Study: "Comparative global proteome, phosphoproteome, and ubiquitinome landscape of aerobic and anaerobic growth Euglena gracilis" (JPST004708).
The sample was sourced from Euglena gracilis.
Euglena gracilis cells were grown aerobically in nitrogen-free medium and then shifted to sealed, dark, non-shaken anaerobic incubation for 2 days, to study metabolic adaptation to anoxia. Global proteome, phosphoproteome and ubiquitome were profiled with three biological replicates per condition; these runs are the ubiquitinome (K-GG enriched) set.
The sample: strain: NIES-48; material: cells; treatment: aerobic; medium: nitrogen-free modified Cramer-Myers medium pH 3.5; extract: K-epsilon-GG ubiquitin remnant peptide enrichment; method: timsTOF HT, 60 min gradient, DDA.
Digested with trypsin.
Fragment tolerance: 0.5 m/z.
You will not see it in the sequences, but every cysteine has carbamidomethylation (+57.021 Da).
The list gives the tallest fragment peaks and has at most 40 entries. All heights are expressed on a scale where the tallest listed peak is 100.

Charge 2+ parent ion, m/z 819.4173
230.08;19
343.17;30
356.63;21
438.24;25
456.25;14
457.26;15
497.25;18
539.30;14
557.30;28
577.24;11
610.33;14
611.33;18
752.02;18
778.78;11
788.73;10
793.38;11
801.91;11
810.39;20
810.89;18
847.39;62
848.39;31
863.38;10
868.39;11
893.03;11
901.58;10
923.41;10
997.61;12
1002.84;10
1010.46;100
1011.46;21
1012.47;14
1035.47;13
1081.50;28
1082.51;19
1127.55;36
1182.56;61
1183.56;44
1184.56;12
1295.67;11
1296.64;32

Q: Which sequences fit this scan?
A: SAALLTAYGNVESWR
Match confidence: 0.99

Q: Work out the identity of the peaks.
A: 577.24 = y4, 847.39 = y7, 1010.46 = y8, 1081.50 = y9, 1182.56 = y10, 1295.67 = y11, 230.08 = b3, 343.17 = b4, 456.25 = b5, 557.30 = b6, 438.24 = b5-H2O, 539.30 = b6-H2O, 610.33 = b7-H2O, 810.39 = prec-H2O++, 1011.46 = y8 13C, 1082.51 = y9 13C, 1183.56 = y10 13C